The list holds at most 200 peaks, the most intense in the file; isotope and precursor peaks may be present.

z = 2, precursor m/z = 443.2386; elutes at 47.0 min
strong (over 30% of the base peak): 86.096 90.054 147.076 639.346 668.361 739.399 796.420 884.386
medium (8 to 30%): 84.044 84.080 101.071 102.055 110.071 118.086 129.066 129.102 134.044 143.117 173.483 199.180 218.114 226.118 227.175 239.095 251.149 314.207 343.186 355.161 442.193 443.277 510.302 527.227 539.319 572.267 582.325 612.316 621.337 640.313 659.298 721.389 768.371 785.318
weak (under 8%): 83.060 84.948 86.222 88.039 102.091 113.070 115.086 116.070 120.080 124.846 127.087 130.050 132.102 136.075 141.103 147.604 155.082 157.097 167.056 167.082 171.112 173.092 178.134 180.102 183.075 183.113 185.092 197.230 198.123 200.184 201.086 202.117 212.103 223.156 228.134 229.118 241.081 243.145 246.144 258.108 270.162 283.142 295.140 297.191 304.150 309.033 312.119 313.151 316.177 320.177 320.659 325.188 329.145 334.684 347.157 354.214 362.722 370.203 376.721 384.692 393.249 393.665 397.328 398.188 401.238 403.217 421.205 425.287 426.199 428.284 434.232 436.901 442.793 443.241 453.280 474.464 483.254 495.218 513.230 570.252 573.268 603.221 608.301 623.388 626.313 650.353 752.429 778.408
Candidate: LLSPQEAGA - 99%
Molecular formula: C38H64N10O14
Calculated monoisotopic mass: 884.4603 Da
Intensity explained: 55%
Backbone bonds with an ion: 6 of 8
Protein: HLA class II histocompatibility antigen, DO alpha chain (HLA-DOA, P06340)
Organism: Homo sapiens
Fragment matches: 90.054 (y1), 147.076 (y2), 218.114 (y3), 347.157 (y4), 572.267 (y6), 659.298 (y7), 227.175 (b2), 314.207 (b3), 539.319 (b5), 668.361 (b6), 739.399 (b7), 796.420 (b8), 129.066 (y2-H2O), 329.145 (y4-H2O), 393.249 (b4-H2O), 650.353 (b6-H2O), 721.389 (b7-H2O), 778.408 (b8-H2O), 199.180 (a2), 434.232 (parent-H2O^2+), 443.241 (parent^2+), 157.097 (internal SP-CO), 167.082 (internal SP-H2O), 173.092 (internal EA-CO), 183.075 (internal EA-H2O), 185.092 (internal SP), 198.123 (internal PQ-CO), 201.086 (internal EA), 226.118 (internal PQ), 258.108 (internal QE), 295.140 (internal SPQ-H2O), 313.151 (internal SPQ), 355.161 (internal PQE), 426.199 (internal PQEA), 442.193 (internal SPQE), 84.044 (imm(E-H2O)), 86.096 (imm(L/I)), 101.071 (imm(Q)), 102.055 (imm(E)), 200.184 (a2 M+1), 573.268 (y6 M+1)

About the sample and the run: Sample origin: Homo sapiens. Sample details: run type: fraction series; strain: SK-N-MC expressing HLA-A*02:01; material: cells; health: Ewing sarcoma; treatment: untreated; extract: HLA class I peptides (bb7.2 immunoprecipitation); fraction: 2. No protease digestion was performed before the peptides were measured. Instrument: Orbitrap Fusion.